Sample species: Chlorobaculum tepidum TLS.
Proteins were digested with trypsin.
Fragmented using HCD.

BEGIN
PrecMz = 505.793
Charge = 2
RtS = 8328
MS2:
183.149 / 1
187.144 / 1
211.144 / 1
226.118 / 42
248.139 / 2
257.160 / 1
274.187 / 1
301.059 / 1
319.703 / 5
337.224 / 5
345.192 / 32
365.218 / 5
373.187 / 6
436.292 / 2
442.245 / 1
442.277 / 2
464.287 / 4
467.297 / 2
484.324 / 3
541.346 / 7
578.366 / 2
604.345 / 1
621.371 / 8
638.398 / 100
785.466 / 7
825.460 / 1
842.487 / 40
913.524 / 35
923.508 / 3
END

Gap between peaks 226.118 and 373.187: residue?
Taking the difference yields 147.069, in agreement with phenylalanine (F), residue mass 147.068.

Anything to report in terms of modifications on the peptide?
None.

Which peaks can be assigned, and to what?
y2 +VR = 274.187, y4 +PI = 484.324, y5 +G = 541.346, y6 +P = 638.398, y6^2 = 319.703, y7 +F = 785.466, y8 +G = 842.487, y9 +A = 913.524, b3 +PAG = 226.118, b4 +F = 373.187, y2-NH3 = 257.160, y4-NH3 = 467.297, y6-NH3 = 621.371, y8-NH3 = 825.460, a4 = 345.192, internal PI-CO = 183.149, internal PI = 211.144, internal PGPI = 365.218, internal PGPIV = 464.287

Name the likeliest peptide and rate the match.
#1 PAGFPGPIVR - 99%

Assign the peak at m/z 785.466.
Assignment for m/z 785.466: y7, i.e. the last 7 residues (FPGPIVR), charge 1+.

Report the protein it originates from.
Chlorophyllide reductase subunit Z (bchZ, Q8KAN1), residues 358 to 367.

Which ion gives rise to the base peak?
At m/z 638.398: y6, corresponding to the last 6 residues (PGPIVR), charge 1+.